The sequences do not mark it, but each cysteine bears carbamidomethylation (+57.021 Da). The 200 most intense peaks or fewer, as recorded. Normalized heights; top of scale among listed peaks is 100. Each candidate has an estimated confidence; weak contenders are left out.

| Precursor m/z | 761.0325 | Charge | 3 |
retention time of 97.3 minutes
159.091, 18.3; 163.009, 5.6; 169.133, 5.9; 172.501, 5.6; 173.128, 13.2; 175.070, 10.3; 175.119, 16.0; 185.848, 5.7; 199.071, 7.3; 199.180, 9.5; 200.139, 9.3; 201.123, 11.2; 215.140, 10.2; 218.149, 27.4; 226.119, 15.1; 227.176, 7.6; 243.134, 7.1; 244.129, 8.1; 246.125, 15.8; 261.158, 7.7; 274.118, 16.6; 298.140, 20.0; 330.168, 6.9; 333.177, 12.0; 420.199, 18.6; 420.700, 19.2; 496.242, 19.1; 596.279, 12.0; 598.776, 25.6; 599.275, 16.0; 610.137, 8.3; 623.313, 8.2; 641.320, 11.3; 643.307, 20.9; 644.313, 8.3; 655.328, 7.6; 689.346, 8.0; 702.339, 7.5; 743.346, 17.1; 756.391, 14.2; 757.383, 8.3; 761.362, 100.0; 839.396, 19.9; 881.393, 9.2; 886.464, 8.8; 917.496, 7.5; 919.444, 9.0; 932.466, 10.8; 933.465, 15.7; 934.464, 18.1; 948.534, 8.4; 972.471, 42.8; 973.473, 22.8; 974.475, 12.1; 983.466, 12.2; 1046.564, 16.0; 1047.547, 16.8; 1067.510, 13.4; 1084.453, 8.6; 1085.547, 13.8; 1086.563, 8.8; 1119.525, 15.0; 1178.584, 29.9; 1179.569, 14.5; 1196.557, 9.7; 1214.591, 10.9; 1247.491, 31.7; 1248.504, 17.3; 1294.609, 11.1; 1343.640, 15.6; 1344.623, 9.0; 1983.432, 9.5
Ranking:
1) DSIEKEHVEEISELFYDAK: 99%
Modifications: none
Chemical formula: C101H153N23O37
Theoretical neutral mass: 2280.0798 Da
Precursor error: -1.8 ppm
Matched intensity: 41%
Protein match: RuvB-like 1 (RUVBL1, Q9Y265)
Order taken from the database: D1-I3, E4-E6, S12-E13, A18-K19
Peak assignments:
218.149,y2
333.177,y3
496.242,y4
643.307,y5
756.391,y6
972.471,y8
1085.547,y9
1214.591,y10
1343.640,y11
983.466,y16++
702.339,b6
839.396,b7
420.199,b7++
1067.510,b9
1196.557,b10
598.776,b10++
655.328,b11++
200.139,y2-H2O
201.123,y2-NH3
298.140,b3-H2O
175.070,a2
330.168,internal SIE
420.700,b7++ isotope
599.275,b10++ isotope
644.313,y5 isotope
973.473,y8 isotope
974.475,y8 2nd isotope

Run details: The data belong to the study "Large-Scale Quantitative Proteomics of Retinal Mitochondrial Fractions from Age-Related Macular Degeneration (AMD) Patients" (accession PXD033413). Biological source: Homo sapiens. Sample conditions: material: retinal pigment epithelium, organelle-enriched fraction; clinical group: early AMD (Minnesota Grading System stage 2). Enzyme used for proteolysis: trypsin. Measurements were performed with Orbitrap Fusion Lumos as the instrument.